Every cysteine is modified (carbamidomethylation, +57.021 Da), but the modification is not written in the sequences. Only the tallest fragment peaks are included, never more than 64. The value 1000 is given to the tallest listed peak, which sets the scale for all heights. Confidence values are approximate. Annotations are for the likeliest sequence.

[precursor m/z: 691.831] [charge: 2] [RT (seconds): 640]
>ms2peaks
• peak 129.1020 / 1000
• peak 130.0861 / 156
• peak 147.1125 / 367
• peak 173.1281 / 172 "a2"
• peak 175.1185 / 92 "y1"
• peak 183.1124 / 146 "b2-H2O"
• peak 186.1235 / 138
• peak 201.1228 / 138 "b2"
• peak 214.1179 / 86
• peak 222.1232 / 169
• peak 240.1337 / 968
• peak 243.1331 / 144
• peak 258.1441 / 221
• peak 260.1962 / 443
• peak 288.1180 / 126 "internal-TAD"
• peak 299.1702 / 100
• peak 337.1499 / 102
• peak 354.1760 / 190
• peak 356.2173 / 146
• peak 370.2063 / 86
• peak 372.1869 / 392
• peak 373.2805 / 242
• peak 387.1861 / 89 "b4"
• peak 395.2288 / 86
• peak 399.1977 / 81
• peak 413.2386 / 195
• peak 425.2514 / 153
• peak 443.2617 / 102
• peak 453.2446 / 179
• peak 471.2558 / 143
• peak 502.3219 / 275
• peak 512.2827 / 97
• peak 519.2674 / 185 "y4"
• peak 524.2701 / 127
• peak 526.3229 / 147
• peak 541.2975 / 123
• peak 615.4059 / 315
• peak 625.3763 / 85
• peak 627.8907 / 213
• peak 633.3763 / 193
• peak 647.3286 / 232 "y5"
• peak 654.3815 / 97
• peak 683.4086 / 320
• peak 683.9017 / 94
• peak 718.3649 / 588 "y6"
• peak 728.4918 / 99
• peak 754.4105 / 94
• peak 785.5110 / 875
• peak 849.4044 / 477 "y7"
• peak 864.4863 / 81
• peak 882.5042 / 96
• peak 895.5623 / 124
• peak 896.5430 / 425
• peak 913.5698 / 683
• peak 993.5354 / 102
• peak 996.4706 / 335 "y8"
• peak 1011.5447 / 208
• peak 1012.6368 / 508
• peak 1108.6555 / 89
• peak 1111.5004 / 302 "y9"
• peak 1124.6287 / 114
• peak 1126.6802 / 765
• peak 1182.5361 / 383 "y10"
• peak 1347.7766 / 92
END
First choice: VTADFMAQACLR, 99%
Bonds covered: 8 of 11; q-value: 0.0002

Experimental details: The data also served to build spectral libraries for DIA and PRM assays of SARS-CoV-2 proteins. Peptides were generated by digestion with trypsin. Data were collected on Orbitrap Fusion Lumos.